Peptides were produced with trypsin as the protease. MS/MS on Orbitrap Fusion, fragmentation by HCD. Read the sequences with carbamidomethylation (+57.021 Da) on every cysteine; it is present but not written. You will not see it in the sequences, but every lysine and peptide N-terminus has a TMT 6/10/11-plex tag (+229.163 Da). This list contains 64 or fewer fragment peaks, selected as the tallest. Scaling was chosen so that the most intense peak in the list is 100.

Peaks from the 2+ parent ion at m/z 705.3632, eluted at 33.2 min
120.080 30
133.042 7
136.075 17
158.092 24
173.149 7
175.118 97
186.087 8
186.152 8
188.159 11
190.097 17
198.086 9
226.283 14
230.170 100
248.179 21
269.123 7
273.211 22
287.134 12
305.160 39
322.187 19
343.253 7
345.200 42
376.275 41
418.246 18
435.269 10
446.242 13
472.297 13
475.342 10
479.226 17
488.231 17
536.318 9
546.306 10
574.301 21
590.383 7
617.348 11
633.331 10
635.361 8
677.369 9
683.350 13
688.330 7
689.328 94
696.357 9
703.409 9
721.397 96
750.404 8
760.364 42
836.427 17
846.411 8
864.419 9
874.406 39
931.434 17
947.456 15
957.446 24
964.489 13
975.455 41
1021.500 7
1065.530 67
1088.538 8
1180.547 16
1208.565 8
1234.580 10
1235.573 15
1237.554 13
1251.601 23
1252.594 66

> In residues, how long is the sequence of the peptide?
10 residues.

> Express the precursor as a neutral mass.
From (m/z − 1.00728) × 2 we get 1408.712 Da.

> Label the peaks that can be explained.
175.12 [y1+] | 322.19 [y2+] | 435.27 [y3+] | 536.32 [y4+] | 721.40 [y6+] | 836.43 [y7+] | 964.49 [y8+] | 1065.53 [y9+] | 446.24 [b2+] | 574.30 [b3+] | 689.33 [b4+] | 760.36 [b5+] | 874.41 [b6+] | 975.46 [b7+] | 1088.54 [b8+] | 158.09 [y1-NH3+] | 305.16 [y2-NH3+] | 633.33 [y5-NH3+] | 947.46 [y8-NH3+] | 957.45 [b7-H2O+] | 418.25 [a2+] | 546.31 [a3+] | 846.41 [a6+] | 696.36 [precursor-H2O++] | 186.09 [int(AN)] | 269.12 [int(ANT-H2O)] | 287.13 [int(ANT)] | 120.08 [F immonium] | 230.17 [whole tag]

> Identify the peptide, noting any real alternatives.
DTQDANTIFR, 99%

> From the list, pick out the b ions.
b2, b3, b4, b5, b6, b7 and b8.